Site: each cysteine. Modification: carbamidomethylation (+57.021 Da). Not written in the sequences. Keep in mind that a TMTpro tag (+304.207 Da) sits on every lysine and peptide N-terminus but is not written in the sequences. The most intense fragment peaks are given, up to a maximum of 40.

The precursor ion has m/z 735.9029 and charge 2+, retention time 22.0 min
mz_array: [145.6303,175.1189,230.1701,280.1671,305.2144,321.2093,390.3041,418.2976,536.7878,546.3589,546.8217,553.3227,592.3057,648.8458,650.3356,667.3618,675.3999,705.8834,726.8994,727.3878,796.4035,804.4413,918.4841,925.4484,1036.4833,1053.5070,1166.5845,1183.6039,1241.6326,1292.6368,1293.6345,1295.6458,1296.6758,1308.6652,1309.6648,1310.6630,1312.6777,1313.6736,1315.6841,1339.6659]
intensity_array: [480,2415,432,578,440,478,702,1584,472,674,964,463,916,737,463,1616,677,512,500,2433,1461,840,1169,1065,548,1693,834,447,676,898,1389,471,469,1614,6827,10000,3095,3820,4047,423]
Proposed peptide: LQEENHQLR
Confidence: 99%
Mods: only the fixed ones
Molecular formula: C56[13C]7H104N18[15N]2O20
Monoisotopic mass: 1469.7911 Da
Error: +0.1 ppm
Backbone bonds with an ion: 7 of 8
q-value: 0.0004
Taxon: Mus musculus
Observed mass: 1469.791 Da
Order not fixed by the main ion series: H6-Q7
Peak assignments: 175.1189 = y1, 305.2144 = tag ion, 390.3041 = a1, 418.2976 = b1, 546.3589 = b2, 553.3227 = y4, 592.3057 = b7(2+), 648.8458 = b8(2+), 650.3356 = y5-17, 667.3618 = y5, 675.3999 = b3, 726.8994 = precursor-18(2+), 727.3878 = precursor-17(2+), 796.4035 = y6, 804.4413 = b4, 918.4841 = b5, 925.4484 = y7, 1036.4833 = y8-17, 1053.5070 = y8, 1166.5845 = b7-17, 1183.6039 = b7, 1296.6758 = b8

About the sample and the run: The sample was obtained from Mus musculus. Sample details: extract: streptavidin-enriched biotinylated proteins; fraction: fraction 2. The protein sample was treated with trypsin for digestion. Peptide fragmentation: HCD.